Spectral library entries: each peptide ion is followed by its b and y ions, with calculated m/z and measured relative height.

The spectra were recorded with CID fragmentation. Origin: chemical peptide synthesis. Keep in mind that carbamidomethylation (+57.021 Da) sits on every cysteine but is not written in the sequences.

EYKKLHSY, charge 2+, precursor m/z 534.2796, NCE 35
182.08	15	y1
269.11	27	y2
275.16	1	b4++
293.11	13	b2
388.23	8	y6++
400.23	14	b6++
406.17	8	y3
421.21	21	b3
443.74	100	b7++
469.76	32	y7++
519.26	37	y4
549.30	3	b4
647.35	13	y5
662.39	3	b5
775.45	4	y6
799.45	8	b6
886.48	4	b7
938.51	13	y7

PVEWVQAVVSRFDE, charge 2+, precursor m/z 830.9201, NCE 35
263.09	5	y2
326.17	47	b3
410.16	8	y3
426.22	1	y7++
512.25	32	b4
525.76	4	y9++
566.26	34	y4
575.30	3	y10++
611.32	35	b5
626.35	51	b11++
653.29	72	y5
668.34	8	y11++
699.88	23	b12++
739.38	31	b6
752.36	77	y6
757.39	100	b13++
782.39	10	y13++
810.41	34	b7
851.43	38	y7
909.48	34	b8
922.46	49	y8
1008.55	34	b9
1050.52	72	y9
1095.58	13	b10
1149.59	32	y10
1251.68	26	b11
1335.67	23	y11
1398.75	7	b12
1464.71	18	y12
1513.78	1	b13

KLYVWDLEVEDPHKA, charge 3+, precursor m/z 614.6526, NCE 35
218.15	11	y2
226.63	17	y4++
242.19	3	b2
284.15	6	y5++
345.70	2	b5++
348.67	3	y6++
355.21	11	y3
398.20	33	y7++
403.22	2	b6++
405.25	5	b3
452.26	57	y4
459.76	3	b7++
462.72	7	y8++
504.32	21	b4
519.27	26	y9++
524.28	9	b8++
567.29	27	y5
573.81	7	b9++
576.78	6	y10++
638.33	2	b10++
669.82	14	y11++
690.40	9	b5
696.33	63	y6
719.35	19	y12++
744.37	3	b12++
795.40	56	y7
800.89	80	y13++
805.42	49	b6
812.90	40	b13++
857.43	100	y14++
876.95	6	b14++
918.51	25	b7
924.44	22	y8
1037.53	5	y9
1047.55	49	b8
1146.62	6	b9
1152.55	4	y10
1275.66	2	b10
1338.63	3	y11
1390.69	6	b11

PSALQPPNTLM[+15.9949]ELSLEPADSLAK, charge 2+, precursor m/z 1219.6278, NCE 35
369.21	2	b4
418.27	3	y4
497.27	13	b5
533.29	2	y5
594.32	2	b6
701.38	31	y7
710.36	1	y13++
766.90	1	y14++
817.42	2	y15++
830.43	11	y8
874.44	1	y16++
906.47	2	b9
922.97	1	y17++
943.51	7	y9
971.50	100	y18++
1019.55	4	b10
1030.54	20	y10
1035.52	3	y19++
1127.59	4	y21++
1143.63	5	y11
1166.59	8	b11
1171.10	5	y22++
1272.67	2	y12
1295.63	1	b12
1408.71	7	b13
1419.70	6	y13
1495.75	4	b14
1532.79	3	y14
1608.83	5	b15
1633.84	3	y15
1737.87	17	b16
1844.93	3	y17
1941.98	58	y18

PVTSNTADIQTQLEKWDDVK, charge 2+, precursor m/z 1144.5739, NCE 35
361.21	6	y3
385.21	1	b4
476.24	8	y4
499.25	7	b5
600.30	7	b6
662.31	24	y5
671.34	4	b7
695.35	3	y11++
751.90	3	y12++
786.36	38	b8
790.41	28	y6
809.41	2	y13++
813.92	2	b15++
844.93	2	y14++
895.45	4	y15++
899.45	14	b9
906.96	3	b16++
919.45	18	y7
952.47	5	y16++
964.47	9	b17++
995.99	19	y17++
1021.99	100	b18++
1027.51	13	b10
1032.54	23	y8
1046.51	43	y18++
1071.52	13	b19++
1096.05	4	y19++
1128.55	7	b11
1160.59	4	y9
1256.61	8	b12
1261.64	29	y10
1369.70	8	b13
1389.70	26	y11
1498.74	13	b14
1502.78	63	y12
1617.81	25	y13
1626.83	9	b15
1688.85	14	y14
1789.90	8	y15
1812.91	7	b16
1903.94	4	y16
1927.94	15	b17
1990.97	2	y17